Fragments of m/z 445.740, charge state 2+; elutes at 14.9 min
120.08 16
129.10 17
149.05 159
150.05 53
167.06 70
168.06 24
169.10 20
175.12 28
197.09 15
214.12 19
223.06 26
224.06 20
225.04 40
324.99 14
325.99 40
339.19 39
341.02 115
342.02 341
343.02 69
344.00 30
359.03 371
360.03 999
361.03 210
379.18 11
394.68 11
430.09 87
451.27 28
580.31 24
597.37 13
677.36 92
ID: VNPELYR (prob. 90%)
Chemical formula: C40H63N11O12
Monoisotopic mass: 889.4658 Da
Share of listed intensity explained: 8%
Source protein: DUF721 domain-containing protein (VC_2395, Q9KPH3)
Location: 96-102
Precursor neutral mass: 889.465 Da
Ion assignments: y1 (175.12); b2-17 (197.09); b2 (214.12); y5(2+) (339.19); y3 (451.27); y4 (580.31); y5 (677.36)

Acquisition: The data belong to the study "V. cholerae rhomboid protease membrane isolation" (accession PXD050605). Sample species: Vibrio cholerae O1 biovar El Tor str. N16961. Experimental condition: strain: N16961; material: membrane fraction; fraction: gel band 10. Proteolysis was carried out with trypsin. Measured on Orbitrap Fusion Lumos.